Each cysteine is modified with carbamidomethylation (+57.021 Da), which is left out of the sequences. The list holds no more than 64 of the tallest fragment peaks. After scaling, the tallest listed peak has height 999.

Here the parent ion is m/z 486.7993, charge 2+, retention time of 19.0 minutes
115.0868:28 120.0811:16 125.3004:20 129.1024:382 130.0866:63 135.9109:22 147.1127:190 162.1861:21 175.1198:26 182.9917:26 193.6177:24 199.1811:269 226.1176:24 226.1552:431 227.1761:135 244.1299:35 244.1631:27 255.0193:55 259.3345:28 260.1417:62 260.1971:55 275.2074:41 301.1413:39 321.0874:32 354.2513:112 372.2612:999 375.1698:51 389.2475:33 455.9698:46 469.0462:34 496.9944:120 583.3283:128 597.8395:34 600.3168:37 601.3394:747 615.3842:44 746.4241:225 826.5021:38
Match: LLMKDPKK
Certainty: 99%
Modified residues: none
Calculated mass: 971.5838 Da
Intensity explained: 83%
Bonds covered: 5 of 7
Protein's organism: Homo sapiens
Measured neutral mass: 971.584 Da
Assigned peaks:
129.1024 → y1-H2O
130.0866 → y1-NH3
147.1127 → y1
199.1811 → a2
226.1552 → internal PK
227.1761 → b2
244.1299 → internal KD
260.1417 → internal MK
275.2074 → y2
354.2513 → y3-H2O
372.2612 → y3
375.1698 → internal MKD
583.3283 → b5-H2O
601.3394 → b5
615.3842 → y5
746.4241 → y6

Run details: Material from Homo sapiens was analysed. Proteolytic enzyme: trypsin. How were the ions fragmented? By HCD.